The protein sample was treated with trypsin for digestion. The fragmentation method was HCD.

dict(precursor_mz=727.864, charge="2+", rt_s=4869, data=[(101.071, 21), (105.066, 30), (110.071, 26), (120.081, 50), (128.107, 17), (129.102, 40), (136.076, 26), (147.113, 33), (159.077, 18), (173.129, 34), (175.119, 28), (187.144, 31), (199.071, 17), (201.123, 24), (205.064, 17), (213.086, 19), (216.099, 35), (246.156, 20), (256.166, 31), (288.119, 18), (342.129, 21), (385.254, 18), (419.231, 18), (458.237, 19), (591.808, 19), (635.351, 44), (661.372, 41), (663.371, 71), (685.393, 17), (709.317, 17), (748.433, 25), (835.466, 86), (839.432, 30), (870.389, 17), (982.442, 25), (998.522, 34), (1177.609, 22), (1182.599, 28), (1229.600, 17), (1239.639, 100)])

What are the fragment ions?
mz,ion
1239.64,y11
835.47,y7
635.35,y5
216.10,b2
998.52,y8
175.12,y1
1182.60,y10
136.08,imm. Y
748.43,y6
101.07,imm. Q
591.81,y10++
385.25,y3
199.07,b2-NH3

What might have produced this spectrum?
* SQGPSYSLSYPIR (very strong, 99%)

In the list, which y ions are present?
y1, y3, y5, y6, y7, y8, y10 and y11.

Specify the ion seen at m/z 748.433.
mz=748.433; ion=y6; description=the last 6 residues (LSYPIR), charge 1+